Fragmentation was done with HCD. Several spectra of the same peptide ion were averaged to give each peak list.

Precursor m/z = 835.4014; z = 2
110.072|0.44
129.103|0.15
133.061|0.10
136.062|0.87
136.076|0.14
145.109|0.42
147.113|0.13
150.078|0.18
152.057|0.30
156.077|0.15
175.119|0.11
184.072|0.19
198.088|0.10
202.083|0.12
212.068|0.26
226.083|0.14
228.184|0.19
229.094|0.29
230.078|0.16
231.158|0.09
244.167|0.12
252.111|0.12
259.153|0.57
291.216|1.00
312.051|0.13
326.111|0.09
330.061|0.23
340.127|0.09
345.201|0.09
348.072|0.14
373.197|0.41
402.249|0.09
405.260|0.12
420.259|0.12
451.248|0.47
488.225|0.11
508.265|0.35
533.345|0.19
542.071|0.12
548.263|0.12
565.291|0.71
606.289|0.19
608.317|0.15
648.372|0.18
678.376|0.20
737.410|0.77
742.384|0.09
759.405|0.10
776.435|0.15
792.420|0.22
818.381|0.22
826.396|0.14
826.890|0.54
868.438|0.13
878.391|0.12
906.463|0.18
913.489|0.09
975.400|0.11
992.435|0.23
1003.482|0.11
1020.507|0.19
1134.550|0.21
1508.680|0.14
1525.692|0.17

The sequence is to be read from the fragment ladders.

With a charge of 2+, the precursor at m/z 835.4014 amounts to 1668.788 Da as a neutral molecule.

The y ladder begins at 19.018 (water plus a proton) and is read from the C-terminus:
y1 291.216: +272.198 = K(+144.10)
y(n) 451.248: +160.032 = a gap that fits C + G (order open)
y(n) 565.291: +114.043 = N
y(n) 678.376: +113.085 = L/I
y(n) 792.420: +114.044 = N
y(n) 906.463: +114.043 = N
y(n) 1020.507: +114.044 = N
y(n) 1134.550: +114.043 = N
Last y ion to whole peptide (MH+): 535.25 = an open gap

The b-ion series, read from the N-terminus, with a start of 1.007 (one proton):
b1 259.153: +258.146 = N with the terminal +144.10
b2 373.197: +114.044 = N
b(n) 878.391: +505.194 = an open gap
b(n) 992.435: +114.044 = N

Joining the ladders at b 373.197 and y 1134.550: 163.06 = Y

So far the sequence reads [iTRAQ4plex]-NNYNNNNLN<160.032>K[iTRAQ4plex], with masses in place of the unread parts. I and L are not distinguished.

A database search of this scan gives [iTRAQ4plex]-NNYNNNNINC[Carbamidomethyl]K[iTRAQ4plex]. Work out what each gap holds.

C[Carbamidomethyl] accounts for the 160.032 gap (calc. 160.031).
Peptide mass: 1668.788 Da (calculated).

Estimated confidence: 0.99
Annotated peaks: 291.216 y1, 565.291 y3, 259.153 b1, 826.890 p-NH3²⁺, 451.248 y2, 145.109 whole tag, 373.197 b2, 508.265 a3, 229.094 internal NN, 992.435 b7, 792.420 y5, 1134.550 y8, 678.376 y4, 1020.507 y7, 906.463 y6, 826.396 p-H2O²⁺, 136.076 imm. Y, 878.391 b6, 548.263 y3-NH3, 975.400 b7-NH3, 1003.482 y7-NH3, 231.158 a1, 345.201 a2